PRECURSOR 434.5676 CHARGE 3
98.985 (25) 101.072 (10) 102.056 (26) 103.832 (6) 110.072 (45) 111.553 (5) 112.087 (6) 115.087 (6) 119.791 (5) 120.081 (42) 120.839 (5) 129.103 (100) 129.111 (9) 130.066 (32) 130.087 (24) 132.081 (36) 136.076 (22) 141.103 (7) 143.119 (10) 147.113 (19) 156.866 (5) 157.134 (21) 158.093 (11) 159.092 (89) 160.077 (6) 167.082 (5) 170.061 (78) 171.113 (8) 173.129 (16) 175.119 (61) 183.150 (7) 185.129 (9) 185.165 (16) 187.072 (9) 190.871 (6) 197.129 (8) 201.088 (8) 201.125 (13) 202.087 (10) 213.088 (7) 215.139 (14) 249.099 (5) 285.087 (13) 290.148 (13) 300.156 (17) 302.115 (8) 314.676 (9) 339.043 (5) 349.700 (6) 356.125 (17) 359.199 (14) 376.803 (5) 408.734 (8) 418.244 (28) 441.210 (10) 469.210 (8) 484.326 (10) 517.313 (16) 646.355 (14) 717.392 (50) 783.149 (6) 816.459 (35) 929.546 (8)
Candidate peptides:
  WDAIVAEVKDR 99%
Mods: none
Intensity explained: 36%
Bonds covered: 9 of 10
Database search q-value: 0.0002
Source protein: Utrophin (UTRN, P46939)
Protein positions: 2065-2075
Taxon: Homo sapiens
Measured neutral mass: 1300.681 Da
Identified fragments:
m/z 159.092: imm. W
m/z 175.119: y1
m/z 717.392: y6
m/z 816.459: y7
m/z 418.244: y3
m/z 102.056: imm. E
m/z 300.156: internal DAI
m/z 517.313: y4
m/z 359.199: y6^2+
m/z 646.355: y5
m/z 290.148: y2
m/z 158.093: y1-NH3
m/z 314.676: y5-H2O^2+
m/z 408.734: y7^2+
m/z 302.115: b2
m/z 929.546: y8
m/z 112.087: imm. R-NH3

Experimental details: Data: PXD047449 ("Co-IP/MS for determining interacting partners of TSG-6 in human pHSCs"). Sample species: Homo sapiens. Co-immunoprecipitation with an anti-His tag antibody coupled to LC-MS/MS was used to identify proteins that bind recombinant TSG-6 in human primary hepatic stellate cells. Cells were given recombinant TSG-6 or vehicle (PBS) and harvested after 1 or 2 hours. The proteins underwent trypsin digestion. Precursors were fragmented using HCD; instrument: Orbitrap Fusion.